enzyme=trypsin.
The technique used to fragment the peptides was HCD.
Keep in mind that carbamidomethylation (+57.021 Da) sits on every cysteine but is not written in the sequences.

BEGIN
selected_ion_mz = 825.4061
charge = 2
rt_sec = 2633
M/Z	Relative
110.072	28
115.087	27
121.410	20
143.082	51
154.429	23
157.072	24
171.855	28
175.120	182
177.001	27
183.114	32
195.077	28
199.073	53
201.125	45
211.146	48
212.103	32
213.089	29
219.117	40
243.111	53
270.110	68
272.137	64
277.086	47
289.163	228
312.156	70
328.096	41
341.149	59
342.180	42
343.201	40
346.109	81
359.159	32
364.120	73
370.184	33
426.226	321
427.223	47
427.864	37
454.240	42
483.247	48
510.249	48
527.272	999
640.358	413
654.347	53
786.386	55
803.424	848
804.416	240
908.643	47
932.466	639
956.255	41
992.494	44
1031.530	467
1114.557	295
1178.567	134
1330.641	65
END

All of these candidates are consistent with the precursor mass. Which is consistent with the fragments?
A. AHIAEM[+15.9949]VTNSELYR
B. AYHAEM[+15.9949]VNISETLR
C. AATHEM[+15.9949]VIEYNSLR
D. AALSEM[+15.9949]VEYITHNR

It is D, AALSEM[+15.9949]VEYITHNR. b and y ions matched to peaks: 1 for A, 1 for B, 2 for C and 11 for D.

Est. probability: 99%
Marked peaks: 110.072 (imm H), 115.087 (a2), 143.082 (b2), 175.120 (y1), 183.114 (internal-LS-18), 201.125 (internal-LS), 272.137 (y2-17), 277.086 (internal-EM[+15.9949]), 289.163 (y2), 343.201 (b4), 346.109 (internal-SEM[+15.9949]-18), 364.120 (internal-SEM[+15.9949]), 426.226 (y3), 454.240 (b5-18), 510.249 (y4-17), 527.272 (y4), 640.358 (y5), 654.347 (b7-64), 786.386 (y6-17), 803.424 (y6), 932.466 (y7), 1031.530 (y8), 1178.567 (y9), 1330.641 (y11-64)